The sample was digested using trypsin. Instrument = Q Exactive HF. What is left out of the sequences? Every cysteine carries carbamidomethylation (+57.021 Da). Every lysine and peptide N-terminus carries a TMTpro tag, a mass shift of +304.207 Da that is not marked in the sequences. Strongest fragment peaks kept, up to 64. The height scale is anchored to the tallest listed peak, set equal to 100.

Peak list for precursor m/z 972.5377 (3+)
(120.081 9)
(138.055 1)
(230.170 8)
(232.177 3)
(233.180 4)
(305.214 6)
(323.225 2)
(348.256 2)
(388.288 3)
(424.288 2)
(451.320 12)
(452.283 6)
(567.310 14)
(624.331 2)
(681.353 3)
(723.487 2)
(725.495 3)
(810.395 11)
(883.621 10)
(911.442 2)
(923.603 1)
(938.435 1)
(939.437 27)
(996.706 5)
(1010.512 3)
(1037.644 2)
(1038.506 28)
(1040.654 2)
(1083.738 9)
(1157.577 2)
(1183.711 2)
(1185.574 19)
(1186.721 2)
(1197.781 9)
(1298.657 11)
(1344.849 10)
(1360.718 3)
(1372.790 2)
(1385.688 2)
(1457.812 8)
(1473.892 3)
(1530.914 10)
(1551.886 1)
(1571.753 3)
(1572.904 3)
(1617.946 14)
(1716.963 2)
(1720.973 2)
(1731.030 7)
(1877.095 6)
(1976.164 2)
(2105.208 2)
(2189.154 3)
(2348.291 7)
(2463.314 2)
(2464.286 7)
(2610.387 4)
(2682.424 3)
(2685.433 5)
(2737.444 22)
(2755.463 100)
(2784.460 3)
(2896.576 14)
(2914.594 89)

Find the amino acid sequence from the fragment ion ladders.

The precursor appears at m/z 972.5377 with charge 3+; its neutral mass is 2914.591 Da.

Take water plus a proton (19.018) as the start and read the y series from the C-terminus:
y1 451.320: +432.302 = K(+304.21)
y2 883.621: +432.301 = K(+304.21)
y3 996.706: +113.085 = L/I
y4 1083.738: +87.032 = S
y5 1197.781: +114.043 = N
y6 1344.849: +147.068 = F
y7 1473.892: +129.043 = E
y8 1530.914: +57.022 = G
y9 1617.946: +87.032 = S
y10 1731.030: +113.084 = L/I
Gap between the last y ion and the whole peptide (MH+): 1184.57 = unidentified residues

Start at 1.007 (a proton) and follow the b series from the N-terminus:
b1 452.283: +451.276 = F with the terminal +304.21
b2 567.310: +115.027 = D
b3 624.331: +57.021 = G
b4 681.353: +57.022 = G
b5 810.395: +129.042 = E
b6 939.437: +129.042 = E
b7 1038.506: +99.069 = V
b8 1185.574: +147.068 = F
b9 1298.657: +113.083 = L/I
b10 1385.688: +87.031 = S
b ion 1571.753: +186.065 = a gap that may be W, or A + D, or E + G (this step gives no order)

Peptide: FDGGEEVFLSGEFNSLKK | calculated mass: 2914.590 Da. The mass differences alone cannot distinguish L from I.

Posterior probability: 0.99
Peak assignments: b7 = 1038.506; b6 = 939.437; b8 = 1185.574; b2 = 567.310; y9 = 1617.946; y1 = 451.320; b5 = 810.395; b9 = 1298.657; y8 = 1530.914; y6 = 1344.849; y2 = 883.621; y4 = 1083.738; F immonium = 120.081; y5 = 1197.781; y10 = 1731.030; cleaved tag = 305.214; b1 = 452.283; y3 = 996.706; b12 = 1571.753; b4 = 681.353; y7 = 1473.892; a7 = 1010.512; b3 = 624.331; b10 = 1385.688; a1 = 424.288; a6 = 911.442; a8 = 1157.577